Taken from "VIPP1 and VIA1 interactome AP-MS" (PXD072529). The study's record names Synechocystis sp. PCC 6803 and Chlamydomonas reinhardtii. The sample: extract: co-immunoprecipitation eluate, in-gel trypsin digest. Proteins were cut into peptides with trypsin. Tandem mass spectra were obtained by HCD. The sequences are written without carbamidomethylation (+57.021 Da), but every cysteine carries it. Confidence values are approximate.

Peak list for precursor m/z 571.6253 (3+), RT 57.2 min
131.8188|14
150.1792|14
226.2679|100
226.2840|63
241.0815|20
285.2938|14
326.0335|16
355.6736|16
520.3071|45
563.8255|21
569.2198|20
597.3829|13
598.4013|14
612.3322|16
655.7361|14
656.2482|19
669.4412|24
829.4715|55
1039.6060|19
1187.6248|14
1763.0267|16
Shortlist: {"QEDVDSPLCAVRPVK": 0.90}
Chemical formula: C72H121N21O25S | Calculated monoisotopic mass: 1711.8563 Da | Mass error: -1.3 ppm | Matched intensity: 46% | Cleavages seen: 5 of 14 | From protein: ATP synthase gamma chain, chloroplastic (ATPC, P12113) | Organism: Chlamydomonas reinhardtii | Residues the ladder does not order: Q1-D5, P7-L8, V11-K15
Identified fragments:
131.8188|14 "unassigned"
150.1792|14 "unassigned"
226.2679|100 "unassigned"
226.2840|63 "unassigned"
241.0815|20 "b2-NH3"
285.2938|14 "unassigned"
326.0335|16 "unassigned"
355.6736|16 "unassigned"
520.3071|45 "y9(2+)"
563.8255|21 "y10(2+)"
569.2198|20 "b5-H2O"
597.3829|13 "unassigned"
598.4013|14 "y5"
612.3322|16 "y11-H2O(2+)"
655.7361|14 "unassigned"
656.2482|19 "b6-H2O"
669.4412|24 "y6"
829.4715|55 "y7"
1039.6060|19 "y9"
1187.6248|14 "unassigned"
1763.0267|16 "unassigned"